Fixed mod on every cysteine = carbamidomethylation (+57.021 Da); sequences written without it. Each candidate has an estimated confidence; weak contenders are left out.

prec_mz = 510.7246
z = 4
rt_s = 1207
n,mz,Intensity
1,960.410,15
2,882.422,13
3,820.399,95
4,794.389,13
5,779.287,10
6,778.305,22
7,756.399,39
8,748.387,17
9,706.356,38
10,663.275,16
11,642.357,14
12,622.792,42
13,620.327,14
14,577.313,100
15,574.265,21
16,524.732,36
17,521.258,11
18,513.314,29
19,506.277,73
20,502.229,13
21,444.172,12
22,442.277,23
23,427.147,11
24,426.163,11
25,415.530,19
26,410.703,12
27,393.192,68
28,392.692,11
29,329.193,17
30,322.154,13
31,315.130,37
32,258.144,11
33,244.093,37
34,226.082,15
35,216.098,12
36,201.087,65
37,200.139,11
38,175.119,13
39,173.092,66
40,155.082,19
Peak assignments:
mz,ion
778.31,y_6
524.73,y_8^2 +NR
574.27,y_9^2 +V
622.79,y_10^2 +P
415.53,y_10^3
258.14,y_2-H2O
Hits: {"EEVHGEDPVNRDEEEEK": "90%"}
Matched intensity: 14% | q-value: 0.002 | Source protein: GAGE domain-containing protein (A0A3Q1LUN0) | Protein's organism: Bos taurus | Neutral mass: 2038.869 Da
Probably co-isolated: AENEALAM(+15.99)R (2+, m/z 510.74): y_1 175.12, b_2 201.09, b_3 315.13, y_2 322.15, y_3 393.19, b_4 444.17, y_4 506.28, y_5 577.31, y_6 706.36, y_7 820.40

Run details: Organism(s): Bos taurus. Recorded for this sample: material: testes parenchyma. Digestion enzyme: trypsin. Instrument used: Q Exactive. Fragmentation used: HCD.